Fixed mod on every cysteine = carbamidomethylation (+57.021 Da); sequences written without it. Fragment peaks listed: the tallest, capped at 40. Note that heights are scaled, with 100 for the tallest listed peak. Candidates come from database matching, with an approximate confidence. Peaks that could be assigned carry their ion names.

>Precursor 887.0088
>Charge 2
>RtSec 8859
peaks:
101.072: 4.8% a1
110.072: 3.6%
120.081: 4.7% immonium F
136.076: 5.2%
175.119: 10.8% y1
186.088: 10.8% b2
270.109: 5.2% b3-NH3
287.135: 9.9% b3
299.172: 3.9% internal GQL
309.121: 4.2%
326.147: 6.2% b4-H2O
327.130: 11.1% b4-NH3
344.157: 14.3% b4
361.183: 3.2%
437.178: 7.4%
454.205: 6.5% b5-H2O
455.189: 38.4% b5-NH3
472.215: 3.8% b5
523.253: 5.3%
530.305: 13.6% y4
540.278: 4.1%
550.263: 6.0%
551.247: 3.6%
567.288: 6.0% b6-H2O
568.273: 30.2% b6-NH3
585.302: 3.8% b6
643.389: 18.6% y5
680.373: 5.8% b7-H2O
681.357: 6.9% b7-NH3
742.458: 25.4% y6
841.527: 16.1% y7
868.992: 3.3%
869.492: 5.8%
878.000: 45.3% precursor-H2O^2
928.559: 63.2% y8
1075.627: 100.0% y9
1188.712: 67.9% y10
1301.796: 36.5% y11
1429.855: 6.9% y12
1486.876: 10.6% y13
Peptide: QGTGQLLFSVVINQLR - 0.99
PTMs: none; Theoretical neutral mass: 1771.9945 Da; Precursor mass error: +4.8 ppm; Source protein: Polymeric immunoglobulin receptor (PIGR, P01833); Residues: 196-211; Neutral mass: 1772.003 Da; Residues the ladder does not order: Q1-G2, N13-L15

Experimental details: Sample from Homo sapiens. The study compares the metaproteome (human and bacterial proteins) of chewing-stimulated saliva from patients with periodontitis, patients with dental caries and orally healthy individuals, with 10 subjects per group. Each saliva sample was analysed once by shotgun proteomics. Experimental condition: material: stimulated saliva; extract: LysC and trypsin digest; method: nano-LC C18 reversed phase, Q Exactive HF, top12 DDA HCD. Note that fragmentation was by HCD.